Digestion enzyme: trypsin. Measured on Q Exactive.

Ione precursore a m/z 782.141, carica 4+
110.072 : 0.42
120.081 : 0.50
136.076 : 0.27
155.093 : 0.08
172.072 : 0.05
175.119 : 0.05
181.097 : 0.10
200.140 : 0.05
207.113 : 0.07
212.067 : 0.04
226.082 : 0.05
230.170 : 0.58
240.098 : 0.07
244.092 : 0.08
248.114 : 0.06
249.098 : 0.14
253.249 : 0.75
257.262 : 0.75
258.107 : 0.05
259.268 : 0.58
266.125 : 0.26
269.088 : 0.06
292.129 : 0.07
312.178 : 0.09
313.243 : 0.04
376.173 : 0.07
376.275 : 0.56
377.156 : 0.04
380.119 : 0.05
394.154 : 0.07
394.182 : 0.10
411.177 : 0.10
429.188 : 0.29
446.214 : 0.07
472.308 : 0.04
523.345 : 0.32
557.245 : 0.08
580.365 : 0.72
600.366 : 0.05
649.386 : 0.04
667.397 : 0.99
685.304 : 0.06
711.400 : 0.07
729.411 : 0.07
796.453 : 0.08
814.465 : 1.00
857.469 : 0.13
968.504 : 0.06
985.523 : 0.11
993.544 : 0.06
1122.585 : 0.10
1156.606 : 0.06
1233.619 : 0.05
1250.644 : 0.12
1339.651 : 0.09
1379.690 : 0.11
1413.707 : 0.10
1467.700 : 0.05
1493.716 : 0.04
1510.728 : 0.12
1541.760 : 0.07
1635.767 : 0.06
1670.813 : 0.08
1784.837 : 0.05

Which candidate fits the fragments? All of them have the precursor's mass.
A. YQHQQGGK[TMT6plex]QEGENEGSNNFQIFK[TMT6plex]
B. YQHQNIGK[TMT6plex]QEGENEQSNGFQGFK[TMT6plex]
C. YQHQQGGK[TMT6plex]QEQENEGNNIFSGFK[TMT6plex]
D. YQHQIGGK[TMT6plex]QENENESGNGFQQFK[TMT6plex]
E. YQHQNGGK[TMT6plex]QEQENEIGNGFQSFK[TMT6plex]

Answer: C
Matched b and y ions: 8 for A, 7 for B, 14 for C, 5 for D and 5 for E.

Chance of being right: 99%
Peak labels: [(110.07, "imm(H)"), (120.08, "imm(F)"), (136.08, "imm(Y)"), (172.07, "GN internal"), (226.08, "EN-H2O internal"), (230.17, "whole tag"), (240.10, "QE-H2O internal"), (244.09, "EN internal"), (258.11, "QE internal"), (266.13, "QH internal"), (292.13, "b2"), (376.28, "y1"), (394.18, "QHQ internal"), (411.18, "b3-H2O"), (429.19, "b3"), (472.31, "GGK[TMT6plex] internal"), (523.35, "y2"), (557.25, "b4"), (580.37, "y3"), (600.37, "QGGK[TMT6plex] internal"), (649.39, "y4-H2O"), (667.40, "y4"), (685.30, "b5"), (796.45, "y5-H2O"), (814.47, "y5"), (1156.61, "b8"), (1413.71, "b10"), (1541.76, "b11"), (1670.81, "b12"), (1784.84, "b13")]